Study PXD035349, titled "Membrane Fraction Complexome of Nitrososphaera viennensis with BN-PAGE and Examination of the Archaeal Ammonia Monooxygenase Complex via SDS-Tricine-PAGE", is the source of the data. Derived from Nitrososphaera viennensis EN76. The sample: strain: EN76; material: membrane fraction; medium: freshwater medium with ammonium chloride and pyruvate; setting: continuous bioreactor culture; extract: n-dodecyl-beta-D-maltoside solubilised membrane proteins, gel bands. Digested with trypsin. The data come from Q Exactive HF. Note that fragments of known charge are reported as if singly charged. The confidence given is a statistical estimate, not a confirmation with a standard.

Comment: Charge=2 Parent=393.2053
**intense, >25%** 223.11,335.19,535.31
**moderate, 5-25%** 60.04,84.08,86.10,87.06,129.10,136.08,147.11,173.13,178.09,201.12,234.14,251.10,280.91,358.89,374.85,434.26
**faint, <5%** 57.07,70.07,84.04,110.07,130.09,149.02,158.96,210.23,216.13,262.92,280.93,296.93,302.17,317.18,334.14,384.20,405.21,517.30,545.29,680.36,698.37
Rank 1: SYTVTSK
Posterior probability: 99%
Modified residues: none; Molecular formula: C34H56N8O13; Precursor mass error: -0.8 ppm; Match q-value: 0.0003; Protein: Putative Copper binding protein, plastocyanin/azurin family (NVIE_014370, A0A060HJH3); Location: 155-161; Species: Nitrososphaera viennensis
What each peak is:
- y1+, 147.11
- y2+, 234.14
- y3+, 335.19
- y4+, 434.26
- y5+, 535.31
- y6+, 698.37
- b2+, 251.10
- y1-H2O+, 129.10
- y1-NH3+, 130.09
- y2-H2O+, 216.13
- y3-H2O+, 317.18
- y5-H2O+, 517.30
- y6-H2O+, 680.36
- b3-H2O+, 334.14
- a1+, 60.04
- a2+, 223.11
- p-H2O++, 384.20
- int(TV-CO), 173.13
- int(TV), 201.12
- int(TVT), 302.17
- imm(K-NH3), 84.08
- imm(Y), 136.08